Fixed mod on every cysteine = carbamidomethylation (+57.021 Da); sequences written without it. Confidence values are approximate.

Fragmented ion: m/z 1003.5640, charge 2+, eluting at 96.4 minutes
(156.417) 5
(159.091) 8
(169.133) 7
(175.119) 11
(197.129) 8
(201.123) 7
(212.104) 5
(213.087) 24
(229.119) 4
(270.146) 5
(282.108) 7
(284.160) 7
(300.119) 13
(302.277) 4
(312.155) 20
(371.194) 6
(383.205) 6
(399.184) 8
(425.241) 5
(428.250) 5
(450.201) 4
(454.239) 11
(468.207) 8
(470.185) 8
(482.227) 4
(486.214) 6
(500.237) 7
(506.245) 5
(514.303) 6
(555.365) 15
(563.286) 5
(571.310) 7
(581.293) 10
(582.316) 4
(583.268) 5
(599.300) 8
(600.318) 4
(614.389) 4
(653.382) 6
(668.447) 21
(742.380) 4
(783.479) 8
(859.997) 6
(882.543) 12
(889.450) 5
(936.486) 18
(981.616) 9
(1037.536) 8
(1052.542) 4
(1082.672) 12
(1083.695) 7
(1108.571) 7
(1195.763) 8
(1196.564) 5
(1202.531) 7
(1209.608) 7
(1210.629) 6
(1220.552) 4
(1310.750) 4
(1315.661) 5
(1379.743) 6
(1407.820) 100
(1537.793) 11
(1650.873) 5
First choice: LSSPDVPDLTVVDLPGIIR
Certainty: confident
Next best: n/a
Mods: none
Molecular formula: C90H152N22O29
Matched intensity: 58%
Backbone bonds with an ion: 13 of 18
Source protein: Mx2, Mx-like dynamin-related GTPase (Mx2, D8LCF6)
Protein positions: 156-174
Organism: Ectocarpus siliculosus
Residues whose order the peaks leave open: L1-S2, P4-D5, P15-I18
Matched peaks: internal VP-CO 169.133, y1 175.119, internal VP 197.129, b2 201.123, internal PD 213.087, internal DL 229.119, b3-H2O 270.146, internal SPD-H2O 282.108, internal SPD 300.119, internal PDV 312.155, internal VPDL 425.241, b5-H2O 482.227, b5 500.237, y5 555.365, a6 571.310, b6-H2O 581.293, b6 599.300, y6 668.447, y7 783.479, y16(2+) 859.997, y8 882.543, y9 981.616, y10 1082.672, y11 1195.763, y12 1310.750, y13 1407.820

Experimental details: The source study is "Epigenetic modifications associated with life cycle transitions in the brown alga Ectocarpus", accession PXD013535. The sample was sourced from Ectocarpus siliculosus. Recorded for this sample: strain: Ec32; material: histones from isolated nuclei; extract: acid-extracted histones, SDS-PAGE gel band, protease digest. Peptides were produced with trypsin as the protease. The mass spectrometer used was Q Exactive HF-X, with HCD as the fragmentation method.